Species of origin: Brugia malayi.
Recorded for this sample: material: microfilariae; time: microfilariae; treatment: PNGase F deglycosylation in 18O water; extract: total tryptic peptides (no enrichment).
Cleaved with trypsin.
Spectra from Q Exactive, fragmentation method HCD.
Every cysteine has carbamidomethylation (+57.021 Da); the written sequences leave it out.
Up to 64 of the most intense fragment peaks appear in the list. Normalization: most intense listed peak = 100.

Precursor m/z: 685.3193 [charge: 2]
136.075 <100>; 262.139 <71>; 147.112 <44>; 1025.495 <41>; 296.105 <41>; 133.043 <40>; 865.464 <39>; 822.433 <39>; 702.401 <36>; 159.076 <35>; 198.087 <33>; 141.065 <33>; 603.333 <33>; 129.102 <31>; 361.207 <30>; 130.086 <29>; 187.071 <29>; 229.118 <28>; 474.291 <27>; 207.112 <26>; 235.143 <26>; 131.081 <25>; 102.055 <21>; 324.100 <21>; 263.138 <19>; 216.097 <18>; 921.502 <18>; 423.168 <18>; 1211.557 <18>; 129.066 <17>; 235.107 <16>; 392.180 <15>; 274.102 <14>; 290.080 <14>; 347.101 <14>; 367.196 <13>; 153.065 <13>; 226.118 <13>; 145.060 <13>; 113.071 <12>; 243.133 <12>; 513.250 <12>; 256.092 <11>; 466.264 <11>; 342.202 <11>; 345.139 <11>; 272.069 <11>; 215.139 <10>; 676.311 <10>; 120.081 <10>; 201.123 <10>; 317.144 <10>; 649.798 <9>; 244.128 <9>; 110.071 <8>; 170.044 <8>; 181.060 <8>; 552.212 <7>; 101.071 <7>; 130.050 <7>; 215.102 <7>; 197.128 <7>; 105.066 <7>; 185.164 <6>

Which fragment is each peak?
147.112 (y1 +K); 262.139 (y2 +D); 361.207 (y3 +V); 474.291 (y4 +L); 603.333 (y5 +E); 702.401 (y6 +V); 865.464 (y7 +Y); 1025.495 (y8 +C); 513.250 (y8 2+); 1211.557 (y10 +GE); 649.798 (y11 2+ +S); 159.076 (b2 +AS); 216.097 (b3 +G); 345.139 (b4 +E); 129.102 (y1-H2O); 130.086 (y1-NH3); 244.128 (y2-H2O); 141.065 (b2-H2O); 198.087 (b3-H2O); 131.081 (a2); 317.144 (a4); 676.311 (prec-H2O 2+); 145.060 (internal SG); 187.071 (internal GE); 201.123 (internal VE-CO); 215.102 (internal VD); 215.139 (internal EL-CO); 229.118 (internal VE); 235.143 (internal YV-CO); 243.133 (internal EL); 256.092 (internal SGE-H2O); 263.138 (internal YV); 272.069 (internal EC-H2O); 274.102 (internal SGE); 290.080 (internal EC); 296.105 (internal CY-CO); 324.100 (internal CY); 342.202 (internal VEL); 347.101 (internal GEC); 392.180 (internal YVE); 423.168 (internal CYV); 552.212 (internal ECYV); 102.055 (immonium E); 133.043 (immonium C(cam)); 136.075 (immonium Y)

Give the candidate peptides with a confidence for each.
ASGECYVELVDK [very high]
Probably co-isolated: YASQVGALDVGYK [z=2] - 235.107 (b2); 367.196 (y3); 466.264 (y4); 822.433 (y8); 921.502 (y9)